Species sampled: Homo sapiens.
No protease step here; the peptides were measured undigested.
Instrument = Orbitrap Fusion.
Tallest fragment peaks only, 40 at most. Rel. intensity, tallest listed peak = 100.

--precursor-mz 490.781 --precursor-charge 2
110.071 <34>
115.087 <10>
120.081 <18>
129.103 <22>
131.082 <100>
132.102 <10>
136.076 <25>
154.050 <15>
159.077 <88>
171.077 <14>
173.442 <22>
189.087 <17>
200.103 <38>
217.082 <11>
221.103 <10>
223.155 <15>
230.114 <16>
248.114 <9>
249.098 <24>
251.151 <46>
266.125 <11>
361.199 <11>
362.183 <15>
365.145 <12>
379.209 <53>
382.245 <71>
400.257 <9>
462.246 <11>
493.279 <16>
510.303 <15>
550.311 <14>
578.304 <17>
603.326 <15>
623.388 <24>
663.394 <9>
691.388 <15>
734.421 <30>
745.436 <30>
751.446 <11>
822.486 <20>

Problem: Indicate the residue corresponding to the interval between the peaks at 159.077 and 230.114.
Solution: A difference of 71.037 is observed; it matches alanine (A), residue mass 71.037.

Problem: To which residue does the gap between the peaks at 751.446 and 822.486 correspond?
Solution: Delta = 71.040; match: alanine (A) (residue mass 71.037).

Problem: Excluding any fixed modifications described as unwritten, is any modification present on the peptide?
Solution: Nope.

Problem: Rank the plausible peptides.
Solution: SAAQLQHLL
Confidence: 0.99

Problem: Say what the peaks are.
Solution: 131.082 [a2], 159.077 [b2], 382.245 [y3], 379.209 [int(LQH)], 251.151 [int(HL)], 200.103 [int(AQ)], 110.071 [immonium H], 734.421 [y6-NH3], 623.388 [y5], 822.486 [y7], 493.279 [y4-NH3], 230.114 [b3], 223.155 [int(HL-CO)], 510.303 [y4], 751.446 [y6], 266.125 [int(QH)], 132.102 [y1]

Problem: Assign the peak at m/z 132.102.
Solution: The signal at m/z 132.102 is annotated y1: the last residue (L), charge 1+.

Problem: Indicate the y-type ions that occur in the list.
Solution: y1, y3, y4, y5, y6 and y7.

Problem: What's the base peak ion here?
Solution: The ion a2 accounts for m/z 131.082: the first 2 residues (SA), charge 1+, minus CO.

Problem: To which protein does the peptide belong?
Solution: Metal cation symporter ZIP8 (SLC39A8, Q9C0K1), residues 44 to 52.